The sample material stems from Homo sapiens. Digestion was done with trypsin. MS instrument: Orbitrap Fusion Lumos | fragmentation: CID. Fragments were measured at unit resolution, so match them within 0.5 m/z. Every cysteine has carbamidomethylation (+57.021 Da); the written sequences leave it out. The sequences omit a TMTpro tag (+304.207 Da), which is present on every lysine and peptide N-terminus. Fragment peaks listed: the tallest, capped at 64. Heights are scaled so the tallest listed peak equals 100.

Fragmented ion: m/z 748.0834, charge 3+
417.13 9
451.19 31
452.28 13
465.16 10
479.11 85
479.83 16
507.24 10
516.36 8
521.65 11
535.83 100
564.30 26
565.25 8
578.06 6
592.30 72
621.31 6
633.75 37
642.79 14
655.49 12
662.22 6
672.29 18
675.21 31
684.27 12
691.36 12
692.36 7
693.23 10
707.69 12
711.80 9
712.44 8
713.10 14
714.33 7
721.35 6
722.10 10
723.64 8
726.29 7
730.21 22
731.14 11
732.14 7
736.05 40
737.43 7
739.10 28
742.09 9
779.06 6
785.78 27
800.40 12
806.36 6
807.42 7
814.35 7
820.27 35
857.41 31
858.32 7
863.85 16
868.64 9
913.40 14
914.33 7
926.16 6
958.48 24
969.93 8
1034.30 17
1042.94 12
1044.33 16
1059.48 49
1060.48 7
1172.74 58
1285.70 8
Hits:
- SDALEHLLTTGQGVVLER | confident
Modifications: only the fixed ones | Mass error: -0.3 ppm | Matched intensity: 65% | Bonds covered: 15 of 17 | Cleavage: one end was not made by the enzyme
Identified fragments: y3 = 417.13 | a2 or b6²⁺ = 479.11 | y9²⁺ = 479.83 | b2 = 507.24 | y4 = 516.36 | b7²⁺ = 535.83 | b8²⁺ = 592.30 | b9-H2O²⁺ = 633.75 | b9²⁺ = 642.79 | y6 = 672.29 | b10-H2O²⁺ = 684.27 | b4 = 691.36 | b4 iso1 = 692.36 | b10²⁺ = 693.23 | y13²⁺ = 711.80 | b11²⁺ = 722.10 | precursor-H2O³⁺ = 742.09 | b12²⁺ = 785.78 | y7 = 800.40 | b13²⁺ = 814.35 | b5 = 820.27 | y8 = 857.41 | y8 iso1 = 858.32 | b14²⁺ = 863.85 | y16²⁺ = 868.64 | b15²⁺ = 913.40 | y17²⁺ = 926.16 | y9 = 958.48 | b16²⁺ = 969.93 | y10 = 1059.48 | y10 iso1 = 1060.48 | y11 = 1172.74 | y12 = 1285.70